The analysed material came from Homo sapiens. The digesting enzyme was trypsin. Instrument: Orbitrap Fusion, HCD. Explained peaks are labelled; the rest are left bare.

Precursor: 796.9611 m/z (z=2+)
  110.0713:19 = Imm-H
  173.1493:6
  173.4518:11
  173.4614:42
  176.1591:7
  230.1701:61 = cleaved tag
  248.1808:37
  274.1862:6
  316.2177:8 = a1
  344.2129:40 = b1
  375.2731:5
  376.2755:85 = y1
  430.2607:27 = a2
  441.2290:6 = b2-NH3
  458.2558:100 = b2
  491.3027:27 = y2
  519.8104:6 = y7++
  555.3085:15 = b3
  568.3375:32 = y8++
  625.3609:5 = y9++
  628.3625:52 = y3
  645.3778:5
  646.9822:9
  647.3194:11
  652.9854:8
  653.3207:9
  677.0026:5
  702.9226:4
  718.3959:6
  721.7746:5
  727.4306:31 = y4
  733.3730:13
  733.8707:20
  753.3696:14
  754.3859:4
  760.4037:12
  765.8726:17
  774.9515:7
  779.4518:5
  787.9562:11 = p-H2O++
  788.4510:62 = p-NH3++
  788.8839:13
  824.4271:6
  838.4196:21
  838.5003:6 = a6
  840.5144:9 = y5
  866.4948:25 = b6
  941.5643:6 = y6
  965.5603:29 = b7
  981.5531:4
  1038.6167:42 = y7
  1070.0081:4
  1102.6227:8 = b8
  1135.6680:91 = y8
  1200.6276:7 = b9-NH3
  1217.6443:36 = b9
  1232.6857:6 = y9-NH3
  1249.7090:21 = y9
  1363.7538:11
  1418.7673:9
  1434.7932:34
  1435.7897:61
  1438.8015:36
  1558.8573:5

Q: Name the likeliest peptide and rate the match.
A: (+229.16)-NNPPTIVHDK(+229.16) (very strong, 99%)

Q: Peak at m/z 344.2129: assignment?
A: m/z 344.2129 represents b1, namely the first residue (N), charge 1+.